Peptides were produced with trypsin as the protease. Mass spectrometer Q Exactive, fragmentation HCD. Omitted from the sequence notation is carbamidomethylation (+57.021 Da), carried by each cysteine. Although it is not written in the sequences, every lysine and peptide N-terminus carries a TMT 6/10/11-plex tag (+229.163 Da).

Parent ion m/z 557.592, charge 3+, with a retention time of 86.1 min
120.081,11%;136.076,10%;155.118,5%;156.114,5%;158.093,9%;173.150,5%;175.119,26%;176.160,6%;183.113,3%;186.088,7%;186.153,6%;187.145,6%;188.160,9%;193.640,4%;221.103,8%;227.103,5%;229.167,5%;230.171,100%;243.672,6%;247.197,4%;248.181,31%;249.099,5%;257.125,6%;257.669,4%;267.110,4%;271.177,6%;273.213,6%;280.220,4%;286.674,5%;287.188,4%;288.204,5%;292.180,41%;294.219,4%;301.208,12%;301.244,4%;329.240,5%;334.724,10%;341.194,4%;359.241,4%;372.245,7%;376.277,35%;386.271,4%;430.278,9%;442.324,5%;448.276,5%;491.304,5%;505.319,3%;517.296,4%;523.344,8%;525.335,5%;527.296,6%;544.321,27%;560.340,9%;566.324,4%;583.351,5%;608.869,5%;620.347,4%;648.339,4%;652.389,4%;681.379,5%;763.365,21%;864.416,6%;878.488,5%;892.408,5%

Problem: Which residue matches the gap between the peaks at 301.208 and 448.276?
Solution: The interval measures 147.068 and matches phenylalanine (F), residue mass 147.068.

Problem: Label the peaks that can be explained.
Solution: 175.119: y1 | 288.204: y2 | 359.241: y3 | 430.278: y4 | 544.321: y5 | 681.379: y6 | 341.194: y6 2+ | 301.208: b1 | 448.276: b2 | 158.093: y1-NH3 | 271.177: y2-NH3 | 527.296: y5-NH3 | 517.296: b3-H3PO4 | 648.339: b4-H3PO4 | 763.365: b5-H3PO4 | 892.408: b6-H3PO4 | 273.213: a1 | 257.125: internal-NAA | 120.081: immonium F | 230.171: whole tag

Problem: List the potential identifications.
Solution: AFS[Phospho]MDEHNAALR 99%

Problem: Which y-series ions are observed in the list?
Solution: y1, y2, y3, y4, y5 and y6.

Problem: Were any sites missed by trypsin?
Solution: Missed cleavages: none.

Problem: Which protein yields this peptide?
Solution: G-protein coupled receptor family C group 5 member B (Gprc5b, Q923Z0), residues 335 to 346.